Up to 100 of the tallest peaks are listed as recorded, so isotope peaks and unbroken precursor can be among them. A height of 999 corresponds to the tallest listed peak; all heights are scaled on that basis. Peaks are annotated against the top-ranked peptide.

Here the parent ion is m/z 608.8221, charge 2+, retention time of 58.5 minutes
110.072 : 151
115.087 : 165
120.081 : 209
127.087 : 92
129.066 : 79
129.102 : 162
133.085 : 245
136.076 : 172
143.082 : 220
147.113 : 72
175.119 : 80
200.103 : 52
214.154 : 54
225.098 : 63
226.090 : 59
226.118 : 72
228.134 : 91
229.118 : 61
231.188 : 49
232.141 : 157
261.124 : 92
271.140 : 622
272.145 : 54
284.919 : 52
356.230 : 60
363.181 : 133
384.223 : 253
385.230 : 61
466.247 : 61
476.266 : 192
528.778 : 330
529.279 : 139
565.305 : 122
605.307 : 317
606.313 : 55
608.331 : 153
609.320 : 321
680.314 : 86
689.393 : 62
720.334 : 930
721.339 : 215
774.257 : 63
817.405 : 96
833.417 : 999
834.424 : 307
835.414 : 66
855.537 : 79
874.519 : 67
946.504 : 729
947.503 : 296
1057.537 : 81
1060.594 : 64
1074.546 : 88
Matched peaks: 115.09: a2 | 143.08: b2 | 175.12: y1 | 200.10: int(AQ) | 229.12: int(LD) | 232.14: y2 | 271.14: b3 | 272.15: b3 M+1 | 356.23: a4 | 363.18: y3 | 384.22: b4 | 385.23: b4 M+1 | 476.27: y4 | 528.78: y9-H2O++ | 529.28: y9-H2O++ M+1 | 605.31: y5 | 606.31: y5 M+1 | 720.33: y6 | 721.34: y6 M+1 | 833.42: y7 | 834.42: y7 M+1 | 946.50: y8 | 947.50: y8 M+1 | 1057.54: y9-NH3
ID: AAQLLDELMGR
Match probability: 99%
Mods: none; Theoretical neutral mass: 1215.6282 Da; Precursor mass error: +1.2 ppm; Bonds covered: 9 of 10; Source protein: Luc7-like protein 3 (LUC7L3, O95232); Protein positions: 4-14; Protein's organism: Homo sapiens; Neutral mass: 1215.630 Da; Order not shown by the fragments: none

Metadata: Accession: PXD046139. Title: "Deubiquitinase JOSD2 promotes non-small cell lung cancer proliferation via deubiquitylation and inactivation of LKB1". This sample is of Homo sapiens origin. The study asks how the deubiquitinase JOSD2 promotes non-small cell lung cancer growth, and it identifies LKB1 as a substrate whose kinase activity JOSD2 suppresses. The sample: material: cell lysate affinity pull-down. The enzyme used for digestion was trypsin. MS/MS on Q Exactive Plus, fragmentation by HCD.